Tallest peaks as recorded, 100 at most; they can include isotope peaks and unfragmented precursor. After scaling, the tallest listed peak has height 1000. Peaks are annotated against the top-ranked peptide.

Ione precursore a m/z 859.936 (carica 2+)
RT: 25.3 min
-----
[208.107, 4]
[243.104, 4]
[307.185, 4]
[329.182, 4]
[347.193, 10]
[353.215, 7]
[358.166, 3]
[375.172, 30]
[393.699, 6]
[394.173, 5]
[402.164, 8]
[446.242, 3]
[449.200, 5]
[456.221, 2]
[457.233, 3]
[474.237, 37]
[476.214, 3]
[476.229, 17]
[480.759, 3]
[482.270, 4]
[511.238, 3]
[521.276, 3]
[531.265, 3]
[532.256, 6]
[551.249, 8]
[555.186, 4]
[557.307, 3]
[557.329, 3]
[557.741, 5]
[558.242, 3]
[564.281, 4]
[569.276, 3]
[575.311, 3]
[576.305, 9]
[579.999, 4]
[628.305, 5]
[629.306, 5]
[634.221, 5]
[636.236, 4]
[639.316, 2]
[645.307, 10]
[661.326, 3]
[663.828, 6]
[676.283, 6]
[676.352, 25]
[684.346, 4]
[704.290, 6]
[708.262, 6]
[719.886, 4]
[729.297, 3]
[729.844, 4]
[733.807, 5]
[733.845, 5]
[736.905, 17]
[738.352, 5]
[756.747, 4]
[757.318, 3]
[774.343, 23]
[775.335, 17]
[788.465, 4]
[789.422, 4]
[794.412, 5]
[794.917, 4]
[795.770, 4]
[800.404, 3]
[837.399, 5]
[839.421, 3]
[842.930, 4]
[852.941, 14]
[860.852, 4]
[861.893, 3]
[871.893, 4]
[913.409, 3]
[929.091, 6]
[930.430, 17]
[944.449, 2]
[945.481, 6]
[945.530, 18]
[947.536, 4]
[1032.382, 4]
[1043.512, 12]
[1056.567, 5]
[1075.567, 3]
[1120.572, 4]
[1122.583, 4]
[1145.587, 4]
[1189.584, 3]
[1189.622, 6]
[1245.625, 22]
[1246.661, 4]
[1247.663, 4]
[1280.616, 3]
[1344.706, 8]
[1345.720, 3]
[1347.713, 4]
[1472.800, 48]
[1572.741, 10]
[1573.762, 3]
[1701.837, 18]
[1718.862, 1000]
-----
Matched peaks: 347.193 -> y3; 476.229 -> y4; 575.311 -> y5; 676.352 -> y6; 789.422 -> y7; 945.530 -> y9; 1245.625 -> y12; 1344.706 -> y13; 1472.800 -> y14; 736.905 -> y14^2; 794.412 -> y15^2; 375.172 -> b3; 474.237 -> b4; 531.265 -> b5; 645.307 -> b6; 774.343 -> b7; 930.430 -> b9; 1043.512 -> b10; 1572.741 -> b15; 329.182 -> y3-18; 1056.567 -> y10-18; 456.221 -> b4-18; 757.318 -> b7-17; 913.409 -> b9-17; 564.281 -> b11-17^2; 446.242 -> a4; 1718.862 -> prec; 794.917 -> y15^2 iso1; 1345.720 -> y13 iso1
Candidate peptides:
1. MDKVGNEGVITVEEAK: very strong
Mods: none
Calculated mass: 1717.8557 Da
From protein: Chaperonin GroEL (groEL, B8H163)
Location: 166-181
Residues the ladder does not order: G8-V9, E14-A15

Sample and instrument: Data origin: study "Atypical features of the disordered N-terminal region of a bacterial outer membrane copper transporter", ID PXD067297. Derived from Caulobacter vibrioides NA1000. The sample: strain: NA1000; medium: PYE. The protease used was trypsin. The mass spectrometer used for acquisition was timsTOF Pro.